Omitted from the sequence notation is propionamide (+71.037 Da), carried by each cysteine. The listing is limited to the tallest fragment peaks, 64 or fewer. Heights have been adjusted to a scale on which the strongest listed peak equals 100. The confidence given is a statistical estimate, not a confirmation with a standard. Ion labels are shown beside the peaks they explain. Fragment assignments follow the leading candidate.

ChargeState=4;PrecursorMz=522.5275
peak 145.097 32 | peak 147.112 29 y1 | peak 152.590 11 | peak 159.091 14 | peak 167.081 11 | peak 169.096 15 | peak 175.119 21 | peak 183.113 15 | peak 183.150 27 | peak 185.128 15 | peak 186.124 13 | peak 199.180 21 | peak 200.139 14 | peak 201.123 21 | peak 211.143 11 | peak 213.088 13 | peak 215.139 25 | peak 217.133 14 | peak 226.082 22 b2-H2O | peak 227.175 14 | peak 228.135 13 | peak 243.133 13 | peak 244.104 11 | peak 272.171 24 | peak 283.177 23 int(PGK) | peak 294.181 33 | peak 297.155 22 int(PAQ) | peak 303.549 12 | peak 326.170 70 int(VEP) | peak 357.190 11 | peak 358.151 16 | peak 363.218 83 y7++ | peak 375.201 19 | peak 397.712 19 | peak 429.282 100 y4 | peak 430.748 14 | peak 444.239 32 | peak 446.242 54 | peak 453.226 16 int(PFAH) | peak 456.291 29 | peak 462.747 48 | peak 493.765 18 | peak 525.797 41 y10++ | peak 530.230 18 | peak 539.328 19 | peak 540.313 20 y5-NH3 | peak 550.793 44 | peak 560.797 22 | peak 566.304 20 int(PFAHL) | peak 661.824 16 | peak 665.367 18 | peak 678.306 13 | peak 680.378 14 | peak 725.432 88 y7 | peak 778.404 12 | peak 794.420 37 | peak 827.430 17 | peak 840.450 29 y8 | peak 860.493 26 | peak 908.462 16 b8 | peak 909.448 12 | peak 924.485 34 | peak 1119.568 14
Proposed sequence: [Acetyl]-SNPFAHLVEPLDPAQPGKK - 90%
Mods: acetylation on the N-terminus | Theoretical neutral mass: 2086.0847 Da | Precursor error: -1.8 ppm | Share of listed intensity explained: 37% | Backbone bonds with an ion: 6 of 18 | Protein match: Cytoplasmic aconitate hydratase (ACO1, Q0VCU1) | Position in protein: 2-20 | Protein's organism: Bos taurus

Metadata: The biological material was derived from Bos taurus. Conditions of this sample: strain: German Holstein; material: kidney cortex and medulla; medium: total mixed ration, 15% crude protein. Protease: trypsin. Analysis was carried out on Q Exactive HF.